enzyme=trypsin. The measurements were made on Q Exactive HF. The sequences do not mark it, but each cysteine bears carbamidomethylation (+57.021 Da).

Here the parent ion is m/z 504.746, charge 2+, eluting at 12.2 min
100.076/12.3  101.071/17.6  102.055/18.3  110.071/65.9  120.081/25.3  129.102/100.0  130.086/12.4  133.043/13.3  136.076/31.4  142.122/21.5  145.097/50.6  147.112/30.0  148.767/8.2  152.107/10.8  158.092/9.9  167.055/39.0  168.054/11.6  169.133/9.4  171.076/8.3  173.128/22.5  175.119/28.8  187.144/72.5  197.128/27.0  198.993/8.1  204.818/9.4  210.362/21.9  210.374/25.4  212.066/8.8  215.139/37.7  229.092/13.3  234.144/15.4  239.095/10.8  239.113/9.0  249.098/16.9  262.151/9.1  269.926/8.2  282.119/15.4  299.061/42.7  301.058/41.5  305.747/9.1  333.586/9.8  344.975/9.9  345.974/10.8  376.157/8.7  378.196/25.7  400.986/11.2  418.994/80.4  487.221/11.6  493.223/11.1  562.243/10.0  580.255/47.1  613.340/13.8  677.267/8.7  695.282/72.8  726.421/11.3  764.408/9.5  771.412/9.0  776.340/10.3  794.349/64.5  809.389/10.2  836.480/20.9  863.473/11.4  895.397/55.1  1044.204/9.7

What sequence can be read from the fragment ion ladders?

Precursor at m/z 504.746 and 2+, hence neutral mass 1007.477 Da.

y ions read from the C-terminal end; the starting point is water plus a proton (19.018):
y1 147.112: +128.094 = K
y2 234.144: +87.032 = S
y4 378.196: +144.052 = maybe G + S; order not shown
y5 493.223: +115.027 = D
y6 580.255: +87.032 = S
y7 695.282: +115.027 = D
y8 794.349: +99.067 = V
y9 895.397: +101.048 = T
Step from the last y ion to MH+: 113.09 = L/I

Together the steps give LTVDSD(144.052 Da)SK, with each open stretch written as its mass. Leu and Ile weigh the same, so both are written L.

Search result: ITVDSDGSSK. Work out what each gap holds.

GS weighs 144.053, for the gap of 144.052.
Calculated mass 1007.477 Da; observed 1007.477 Da.

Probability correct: 0.99
Labelled peaks: 147.112 = y1; 234.144 = y2; 378.196 = y4; 493.223 = y5; 580.255 = y6; 695.282 = y7; 794.349 = y8; 895.397 = y9; 215.139 = b2; 129.102 = y1-18; 130.086 = y1-17; 562.243 = y6-18; 282.119 = y6-17(2+); 677.267 = y7-18; 776.340 = y8-18; 197.128 = b2-18; 187.144 = a2